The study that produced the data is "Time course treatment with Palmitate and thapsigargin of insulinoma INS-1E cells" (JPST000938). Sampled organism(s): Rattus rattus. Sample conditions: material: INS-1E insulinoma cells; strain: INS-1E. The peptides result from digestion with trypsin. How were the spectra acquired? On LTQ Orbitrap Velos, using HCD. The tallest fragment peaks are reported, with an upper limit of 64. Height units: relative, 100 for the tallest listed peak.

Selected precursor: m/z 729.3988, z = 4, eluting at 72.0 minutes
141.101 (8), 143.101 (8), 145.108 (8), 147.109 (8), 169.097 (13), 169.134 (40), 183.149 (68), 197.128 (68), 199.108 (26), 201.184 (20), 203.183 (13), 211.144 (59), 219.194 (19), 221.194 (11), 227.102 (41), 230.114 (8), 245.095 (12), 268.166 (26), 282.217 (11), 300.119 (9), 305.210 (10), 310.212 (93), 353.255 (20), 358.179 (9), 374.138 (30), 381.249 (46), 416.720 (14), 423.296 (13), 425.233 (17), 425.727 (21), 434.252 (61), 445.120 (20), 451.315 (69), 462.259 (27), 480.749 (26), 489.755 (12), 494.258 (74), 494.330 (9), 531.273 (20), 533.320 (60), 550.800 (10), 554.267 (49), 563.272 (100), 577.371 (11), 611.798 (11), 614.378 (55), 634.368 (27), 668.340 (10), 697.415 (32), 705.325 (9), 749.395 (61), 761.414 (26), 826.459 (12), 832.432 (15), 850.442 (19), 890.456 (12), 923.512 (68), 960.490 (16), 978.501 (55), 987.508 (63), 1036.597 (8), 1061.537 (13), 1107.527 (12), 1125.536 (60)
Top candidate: [iTRAQ8plex]-EVTDTQM[Oxidation]PLVAPVILPEM[Oxidation]YK[iTRAQ8plex] (prob. 99%)
PTMs: an iTRAQ 8-plex tag on the N-terminus, oxidation on M7, oxidation on M18 and an iTRAQ 8-plex tag on K20 | Error: -1.1 ppm | Bonds covered: 13 of 19 | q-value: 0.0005 | Neutral mass: 2913.566 Da
What each peak is:
mz,ion
268.166,int(VAP)
305.210,intact tag
310.212,int(PLV)
358.179,int(M[Oxidation]PL)
374.138,int(PEM[Oxidation])
381.249,int(PLVA)
423.296,int(PVIL)
434.252,b1
451.315,y1
462.259,y5-CH4SO²⁺
494.258,y5²⁺
533.320,b2
550.800,y6²⁺
577.371,int(PLVAPV)
614.378,y2
634.368,b3
697.415,y3-CH4SO
749.395,b4
761.414,y3
826.459,y4-CH4SO
832.432,b5-H2O
850.442,b5
890.456,y4
923.512,y5-CH4SO
960.490,b6-H2O
978.501,b6
987.508,y5
1036.597,y6-CH4SO
1061.537,b7-CH4SO
1107.527,b7-H2O
1125.536,b7